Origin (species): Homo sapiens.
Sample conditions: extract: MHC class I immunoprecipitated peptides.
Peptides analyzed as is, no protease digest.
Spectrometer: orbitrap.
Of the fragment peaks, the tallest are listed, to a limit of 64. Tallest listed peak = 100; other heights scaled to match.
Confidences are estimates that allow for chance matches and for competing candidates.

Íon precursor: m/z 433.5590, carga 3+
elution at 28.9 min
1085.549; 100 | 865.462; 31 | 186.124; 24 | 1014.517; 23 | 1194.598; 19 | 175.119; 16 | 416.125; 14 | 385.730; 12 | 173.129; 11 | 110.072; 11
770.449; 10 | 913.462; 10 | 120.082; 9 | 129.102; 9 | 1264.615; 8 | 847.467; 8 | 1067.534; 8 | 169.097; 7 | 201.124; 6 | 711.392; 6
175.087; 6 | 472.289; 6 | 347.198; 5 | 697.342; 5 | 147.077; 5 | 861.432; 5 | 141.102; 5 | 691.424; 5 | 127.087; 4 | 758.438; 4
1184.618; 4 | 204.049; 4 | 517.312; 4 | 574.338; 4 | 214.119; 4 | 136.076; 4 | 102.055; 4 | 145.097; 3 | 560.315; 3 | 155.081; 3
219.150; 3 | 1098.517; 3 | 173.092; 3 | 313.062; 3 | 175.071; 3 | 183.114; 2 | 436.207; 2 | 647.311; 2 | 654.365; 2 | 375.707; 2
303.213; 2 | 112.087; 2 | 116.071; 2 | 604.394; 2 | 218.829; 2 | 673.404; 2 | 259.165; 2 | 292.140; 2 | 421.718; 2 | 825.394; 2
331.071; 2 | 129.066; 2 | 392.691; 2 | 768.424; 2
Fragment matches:
m/z 112.087: immonium R-NH3
m/z 136.076: immonium Y
m/z 145.097: int(AT-CO)
m/z 155.081: int(AT-H2O)
m/z 173.092: int(AT)
m/z 175.119: y1
m/z 186.124: a2
m/z 214.119: b2
m/z 421.718: y6²⁺
m/z 697.342: y5-NH3
m/z 825.394: y6-NH3
m/z 913.462: y7
m/z 1014.517: y8
m/z 1067.534: y9-H2O
m/z 1085.549: y9
m/z 1184.618: y10
Top candidate: NVATAQGRYYR (0.99)
Modifications: none
Bonds covered: 6 of 10
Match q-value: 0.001
Source protein: Lysosomal alpha-mannosidase (MAN2B1, O00754)
Precursor neutral mass: 1297.655 Da
Stretches of unproven order: Q6-Y10